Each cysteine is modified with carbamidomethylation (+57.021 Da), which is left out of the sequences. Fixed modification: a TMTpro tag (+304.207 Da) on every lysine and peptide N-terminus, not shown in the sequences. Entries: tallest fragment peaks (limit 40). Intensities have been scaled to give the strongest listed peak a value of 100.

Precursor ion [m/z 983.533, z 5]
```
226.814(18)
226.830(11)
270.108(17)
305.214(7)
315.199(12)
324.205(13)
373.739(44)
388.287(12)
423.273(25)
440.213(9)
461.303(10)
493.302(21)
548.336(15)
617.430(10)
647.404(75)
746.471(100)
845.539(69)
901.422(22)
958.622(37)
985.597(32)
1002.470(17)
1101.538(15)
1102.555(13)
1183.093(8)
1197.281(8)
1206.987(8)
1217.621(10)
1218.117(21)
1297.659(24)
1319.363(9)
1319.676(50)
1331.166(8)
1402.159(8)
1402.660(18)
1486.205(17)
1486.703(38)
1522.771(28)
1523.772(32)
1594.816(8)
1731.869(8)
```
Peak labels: 901.422: y_7, 1002.470: y_8, 1101.538: y_9, 1297.659: y_11, 1522.771: y_13, 1402.159: y_24²⁺, 1486.205: y_26²⁺, 461.303: b_2, 548.336: b_3, 647.404: b_4, 746.471: b_5, 845.539: b_6, 958.622: b_7, 270.108: internal PGD, 440.213: internal PGDVA, 617.430: internal ALK, 305.214: intact tag, 1402.660: y_24²⁺ iso1, 1486.703: y_26²⁺ iso1, 1523.772: y_13 iso1
Call: GVSVVVLPGDVALKPAPEGATMHWYHAPQPVVTPEEEELR
Confidence: very likely
Formula: C211[13C]14H352N52[15N]4O64S
Calculated monoisotopic mass: 4912.6083 Da
Matched intensity: 63%
Cleavages seen: 13 of 39
Neutral mass: 4912.629 Da
Order not fixed by the main ion series: G1-V2, P8-K14, P15-A16, P17-A27, P28-Q29, P30-V31, P34-R40

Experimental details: The protein sample was treated with trypsin for digestion. For these measurements the instrument was Orbitrap Fusion Lumos.